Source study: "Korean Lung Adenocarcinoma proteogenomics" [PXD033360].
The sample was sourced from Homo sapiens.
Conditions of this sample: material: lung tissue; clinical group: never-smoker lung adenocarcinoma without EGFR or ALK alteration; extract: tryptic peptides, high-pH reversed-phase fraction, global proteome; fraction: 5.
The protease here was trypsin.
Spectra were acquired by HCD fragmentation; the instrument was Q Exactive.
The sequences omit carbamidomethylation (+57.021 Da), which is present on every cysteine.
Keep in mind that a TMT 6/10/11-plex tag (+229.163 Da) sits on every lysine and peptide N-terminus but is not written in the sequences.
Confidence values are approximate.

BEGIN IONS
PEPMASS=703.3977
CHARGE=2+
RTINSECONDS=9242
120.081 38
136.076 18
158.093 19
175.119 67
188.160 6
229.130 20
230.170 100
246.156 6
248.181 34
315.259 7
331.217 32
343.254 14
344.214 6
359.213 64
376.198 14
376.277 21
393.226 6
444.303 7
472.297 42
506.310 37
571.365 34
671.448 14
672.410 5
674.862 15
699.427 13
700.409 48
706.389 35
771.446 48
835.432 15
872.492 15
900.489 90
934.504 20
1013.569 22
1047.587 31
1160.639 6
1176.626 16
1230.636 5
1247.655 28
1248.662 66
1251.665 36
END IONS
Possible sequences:
  ELVEAELFAR (prob. 0.99)
Modifications: only the fixed ones; Backbone bonds with an ion: 9 of 9; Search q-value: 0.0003; Source protein: E3 ubiquitin-protein ligase RNF14 (RNF14, Q9UBS8); Taxon: Homo sapiens; Neutral mass: 1404.781 Da; Stretches of unproven order: none
Peak annotations: 175.119: y1 | 246.156: y2 | 393.226: y3 | 506.310: y4 | 706.389: y6 | 835.432: y7 | 934.504: y8 | 1047.587: y9 | 359.213: b1 | 472.297: b2 | 571.365: b3 | 700.409: b4 | 771.446: b5 | 900.489: b6 | 1013.569: b7 | 1160.639: b8 | 158.093: y1-NH3 | 229.130: y2-NH3 | 376.198: y3-NH3 | 331.217: a1 | 444.303: a2 | 672.410: a4 | 872.492: a6 | 120.081: imm(F) | 230.170: cleaved tag